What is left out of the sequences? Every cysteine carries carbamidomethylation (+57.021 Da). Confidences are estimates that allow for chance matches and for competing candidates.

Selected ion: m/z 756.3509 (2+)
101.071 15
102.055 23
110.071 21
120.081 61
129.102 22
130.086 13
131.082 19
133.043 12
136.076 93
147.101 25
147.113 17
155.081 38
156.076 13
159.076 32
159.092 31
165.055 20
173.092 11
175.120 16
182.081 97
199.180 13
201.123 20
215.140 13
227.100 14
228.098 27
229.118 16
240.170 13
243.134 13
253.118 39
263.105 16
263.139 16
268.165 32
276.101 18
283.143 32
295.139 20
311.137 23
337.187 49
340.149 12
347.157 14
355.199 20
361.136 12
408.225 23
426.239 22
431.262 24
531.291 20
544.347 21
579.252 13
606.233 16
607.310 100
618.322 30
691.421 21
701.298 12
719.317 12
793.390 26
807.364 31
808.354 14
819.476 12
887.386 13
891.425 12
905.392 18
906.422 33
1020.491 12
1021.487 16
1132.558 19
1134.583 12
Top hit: SSATSGDIWPGLSAY
ID confidence: 99%
Modified residues: none
Monoisotopic mass: 1510.6940 Da
Error: -4.5 ppm
Matched intensity: 38%
Cleavages seen: 8 of 14
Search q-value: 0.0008
Neutral mass: 1510.687 Da
Peptide ends: one end was not made by the enzyme
Order not shown by the fragments: S1-T4, S5-G6, P10-L12
Assigned peaks:
ion	m/z
y1	182.081
y2	253.118
y3	340.149
y6	607.310
y7	793.390
y9	1021.487
b4	347.157
b7	606.233
b8	719.317
b9	905.392
b3-H2O	228.098
b8-H2O	701.298
b9-H2O	887.386
int PGL	268.165
int PGLS	355.199
int TSGD	361.136
Imm-Y	136.076
Imm-W	159.092

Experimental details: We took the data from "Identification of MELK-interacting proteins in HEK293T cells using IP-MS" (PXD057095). Source species: Homo sapiens. Recorded for this sample: strain: HEK293T; material: cell lysate; extract: anti-FLAG immunoprecipitate, 3×FLAG peptide eluate; time: 48 h after transfection. Cleaved with trypsin. The spectra come from Q Exactive HF, and fragmentation was by HCD.